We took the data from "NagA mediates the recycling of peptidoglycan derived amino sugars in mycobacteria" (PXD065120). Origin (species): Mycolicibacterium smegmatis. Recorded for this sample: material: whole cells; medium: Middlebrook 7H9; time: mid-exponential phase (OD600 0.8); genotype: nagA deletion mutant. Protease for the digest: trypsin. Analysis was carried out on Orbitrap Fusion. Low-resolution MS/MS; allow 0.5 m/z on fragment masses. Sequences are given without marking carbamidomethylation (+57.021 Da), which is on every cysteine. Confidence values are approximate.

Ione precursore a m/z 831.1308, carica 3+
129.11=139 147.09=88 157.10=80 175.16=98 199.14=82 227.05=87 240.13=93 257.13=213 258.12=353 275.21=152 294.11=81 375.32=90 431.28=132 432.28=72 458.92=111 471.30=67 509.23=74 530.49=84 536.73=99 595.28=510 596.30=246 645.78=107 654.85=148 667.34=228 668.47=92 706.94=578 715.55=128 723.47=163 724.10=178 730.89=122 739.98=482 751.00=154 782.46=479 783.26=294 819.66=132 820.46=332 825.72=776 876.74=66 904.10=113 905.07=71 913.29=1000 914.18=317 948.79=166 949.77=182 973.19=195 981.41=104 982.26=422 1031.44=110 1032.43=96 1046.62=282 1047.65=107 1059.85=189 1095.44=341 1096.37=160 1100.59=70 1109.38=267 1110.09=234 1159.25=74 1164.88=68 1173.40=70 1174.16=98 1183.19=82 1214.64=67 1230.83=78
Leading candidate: RPLIDGPAPEPVTRPIDHVGVQK [confident, 99%]
Precursor mass error: -0.0 ppm | Explained intensity: 57% | Bonds covered: 11 of 22 | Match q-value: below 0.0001 | Source protein: assimilatory sulfite reductase (ferredoxin) (MSMEI_4414, I7FQ98) | Organism: Mycolicibacterium smegmatis
Identified fragments:
| m/z | ion |
|---|---|
| 147.09 | y1 +K |
| 275.21 | y2 +Q |
| 431.28 | y4 +GV |
| 667.34 | y6 +HV |
| 782.46 | y7 +D |
| 723.47 | y13 2+ |
| 595.28 | b5 |
| 375.32 | b7 2+ +GP |
| 820.46 | b8 +A |
| 1046.62 | b10 +PE |
| 913.29 | b17 2+ |
| 981.41 | b18 2+ +H |
| 654.85 | b18 3+ |
| 1031.44 | b19 2+ +V |
| 1059.85 | b20 2+ +G |
| 706.94 | b20 3+ |
| 1109.38 | b21 2+ +V |
| 739.98 | b21 3+ |
| 1173.40 | b22 2+ +Q |
| 257.13 | y2-H2O |
| 258.12 | y2-NH3 |
| 1159.25 | y22-H2O 2+ |
| 904.10 | b17-H2O 2+ |
| 1214.64 | a12 |
| 129.11 | a1 or y1-H2O |
| 596.30 | b5 isotope |
| 668.47 | y6 isotope |
| 783.26 | y7 isotope |
| 1047.65 | b10 isotope |